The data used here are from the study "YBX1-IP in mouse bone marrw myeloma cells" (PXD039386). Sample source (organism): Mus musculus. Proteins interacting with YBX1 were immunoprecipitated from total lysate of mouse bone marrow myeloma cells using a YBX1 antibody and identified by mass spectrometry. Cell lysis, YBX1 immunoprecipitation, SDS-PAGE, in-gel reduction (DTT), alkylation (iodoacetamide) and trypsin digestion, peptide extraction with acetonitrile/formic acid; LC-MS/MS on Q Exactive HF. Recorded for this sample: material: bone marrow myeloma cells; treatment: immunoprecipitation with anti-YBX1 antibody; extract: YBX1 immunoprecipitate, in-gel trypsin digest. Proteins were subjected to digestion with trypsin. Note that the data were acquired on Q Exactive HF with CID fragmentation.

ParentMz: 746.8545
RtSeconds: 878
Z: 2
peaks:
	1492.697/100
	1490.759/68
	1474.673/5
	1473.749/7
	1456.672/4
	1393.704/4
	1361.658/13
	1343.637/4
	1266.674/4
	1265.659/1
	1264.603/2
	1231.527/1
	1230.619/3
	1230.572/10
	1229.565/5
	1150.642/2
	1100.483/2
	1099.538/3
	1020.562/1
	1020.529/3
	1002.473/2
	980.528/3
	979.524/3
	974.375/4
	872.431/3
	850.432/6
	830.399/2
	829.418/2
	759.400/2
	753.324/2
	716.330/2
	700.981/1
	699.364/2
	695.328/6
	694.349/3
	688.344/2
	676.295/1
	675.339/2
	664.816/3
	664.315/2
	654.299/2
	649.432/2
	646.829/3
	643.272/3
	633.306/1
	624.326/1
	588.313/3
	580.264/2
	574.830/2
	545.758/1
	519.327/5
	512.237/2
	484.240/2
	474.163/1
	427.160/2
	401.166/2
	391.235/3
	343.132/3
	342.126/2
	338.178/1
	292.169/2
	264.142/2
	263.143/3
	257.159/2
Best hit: MPEDGLSEDKKPF - 99%
PTMs: none; Formula: C65H101N15O23S; Calculated mass: 1491.6915 Da; Cleavages seen: 8 of 12; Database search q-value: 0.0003; Observed mass: 1491.694 Da; Termini: one end was not made by the enzyme
Fragment ions: y(2) 263.143, y(3) 391.235, y(4) 519.327, y(7) 850.432, y(9) 1020.529, y(11) 1264.603, y(12) 1361.658, b(6) 643.272, b(9) 974.375, b(11) 1230.572, b(12)(2+) 664.315, y(12)-H2O 1343.637, parent 1492.697, b(12)(2+)+i 664.816